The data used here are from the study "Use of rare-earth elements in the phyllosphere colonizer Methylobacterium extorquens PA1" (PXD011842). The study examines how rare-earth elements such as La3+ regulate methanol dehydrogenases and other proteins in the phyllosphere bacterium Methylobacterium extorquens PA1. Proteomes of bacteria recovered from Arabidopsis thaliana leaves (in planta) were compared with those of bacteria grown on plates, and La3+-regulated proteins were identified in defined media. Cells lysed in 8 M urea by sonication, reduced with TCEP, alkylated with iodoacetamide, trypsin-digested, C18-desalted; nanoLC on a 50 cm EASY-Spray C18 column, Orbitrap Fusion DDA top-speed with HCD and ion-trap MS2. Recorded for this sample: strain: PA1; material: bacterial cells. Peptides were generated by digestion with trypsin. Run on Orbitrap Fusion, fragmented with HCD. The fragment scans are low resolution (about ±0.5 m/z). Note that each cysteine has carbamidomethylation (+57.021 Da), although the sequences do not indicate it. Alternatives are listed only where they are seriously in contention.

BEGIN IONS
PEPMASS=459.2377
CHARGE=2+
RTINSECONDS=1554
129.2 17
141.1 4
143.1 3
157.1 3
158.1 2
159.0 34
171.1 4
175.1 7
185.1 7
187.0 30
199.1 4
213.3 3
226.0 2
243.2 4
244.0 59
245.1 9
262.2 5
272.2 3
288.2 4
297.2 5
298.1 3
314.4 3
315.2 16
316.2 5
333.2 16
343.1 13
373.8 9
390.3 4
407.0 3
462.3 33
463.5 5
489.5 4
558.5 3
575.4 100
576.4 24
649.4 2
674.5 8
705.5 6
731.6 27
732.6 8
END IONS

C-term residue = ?
Arginine, R.

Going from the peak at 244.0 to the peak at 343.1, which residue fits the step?
A difference of 99.1 is observed; it matches valine (V), residue mass 99.1.

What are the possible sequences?
DAGVIEASR
Est. probability: 0.99

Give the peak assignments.
y5 575.4
b3 244.0
a2 159.0
y4 462.3
b2 187.0
y7 731.6
y5 M+1 576.4
y3 333.2
y3-H2O or a4 315.2
b4 343.1
y7 M+1 732.6
y6 674.5
y1 175.1
y4 M+1 463.5
y2 262.2
y5 2+ 288.2
y1-H2O 157.1
b3-H2O 226.0

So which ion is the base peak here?
Ion: y5. m/z: 575.4. Corresponds to the last 5 residues (IEASR), charge 1+.

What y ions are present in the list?
y1, y2, y3, y4, y5, y6 and y7.

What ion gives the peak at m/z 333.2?
The ion y3 accounts for m/z 333.2: the last 3 residues (ASR), charge 1+.